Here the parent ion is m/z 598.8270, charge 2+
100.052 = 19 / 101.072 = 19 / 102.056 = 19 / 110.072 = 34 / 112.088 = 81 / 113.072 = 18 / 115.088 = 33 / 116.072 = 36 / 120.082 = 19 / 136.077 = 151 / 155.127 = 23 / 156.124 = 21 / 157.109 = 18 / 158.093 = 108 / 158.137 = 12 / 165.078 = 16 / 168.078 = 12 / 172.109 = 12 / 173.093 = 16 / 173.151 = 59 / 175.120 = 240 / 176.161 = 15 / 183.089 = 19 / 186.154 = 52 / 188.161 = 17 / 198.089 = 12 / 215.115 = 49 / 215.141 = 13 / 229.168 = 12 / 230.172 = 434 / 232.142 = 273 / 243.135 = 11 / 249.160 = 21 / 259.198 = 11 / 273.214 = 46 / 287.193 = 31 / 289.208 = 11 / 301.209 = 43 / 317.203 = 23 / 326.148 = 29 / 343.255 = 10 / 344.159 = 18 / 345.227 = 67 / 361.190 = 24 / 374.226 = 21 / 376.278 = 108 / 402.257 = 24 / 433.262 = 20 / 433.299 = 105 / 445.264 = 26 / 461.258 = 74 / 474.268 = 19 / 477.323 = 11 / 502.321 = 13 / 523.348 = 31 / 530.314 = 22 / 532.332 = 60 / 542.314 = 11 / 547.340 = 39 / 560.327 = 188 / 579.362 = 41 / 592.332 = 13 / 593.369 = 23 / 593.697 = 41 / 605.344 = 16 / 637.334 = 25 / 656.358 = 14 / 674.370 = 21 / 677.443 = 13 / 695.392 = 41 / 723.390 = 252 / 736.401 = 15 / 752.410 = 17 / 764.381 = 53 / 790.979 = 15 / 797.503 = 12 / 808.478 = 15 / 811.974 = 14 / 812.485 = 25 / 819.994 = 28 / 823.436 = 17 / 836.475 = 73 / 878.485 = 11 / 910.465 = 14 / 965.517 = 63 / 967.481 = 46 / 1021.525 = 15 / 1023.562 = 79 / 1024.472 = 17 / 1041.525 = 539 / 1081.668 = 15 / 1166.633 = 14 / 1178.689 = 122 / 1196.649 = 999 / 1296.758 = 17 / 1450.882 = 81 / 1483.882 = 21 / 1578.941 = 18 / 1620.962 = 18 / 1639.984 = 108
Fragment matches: y1 +R at 175.120, y2 +G at 232.142, y4 +IE at 474.268, y5 +Y at 637.334, y6 +V at 736.401, y7 +S at 823.436, y8 +S at 910.465, b1 +[TMT6plex]-G at 287.193, b2 +S at 374.226, b3 +S at 461.258, b4 +V at 560.327, b5 +Y at 723.390, b6 +I at 836.475, b7 +E at 965.517, y1-H2O at 157.109, y1-NH3 at 158.093, y2-NH3 at 215.115, y3-NH3 at 344.159, b4-H2O at 542.314, a1 at 259.198, a3 at 433.262, a4 at 532.332, a5 at 695.392, a6 at 808.478, p at 1196.649, imm(E) at 102.056, imm(R-NH3) at 112.088, imm(Y) at 136.077, intact tag at 230.172
Peptide call: [TMT6plex]-GSSVYIEGR
Posterior probability: 99%
Other contenders: none
Mods: a TMT 6/10/11-plex tag on the N-terminus | Monoisotopic mass: 1195.6400 Da | Backbone bonds with an ion: 8 of 8 | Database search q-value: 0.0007 | Measured neutral mass: 1195.639 Da

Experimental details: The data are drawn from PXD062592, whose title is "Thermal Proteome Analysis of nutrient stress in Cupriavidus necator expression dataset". Taxonomy: Cupriavidus necator H16. Proteolysis was carried out with trypsin. Source instrument: Q Exactive. Fragment m/z values are singly charged equivalents where a charge could be assigned, and as recorded otherwise.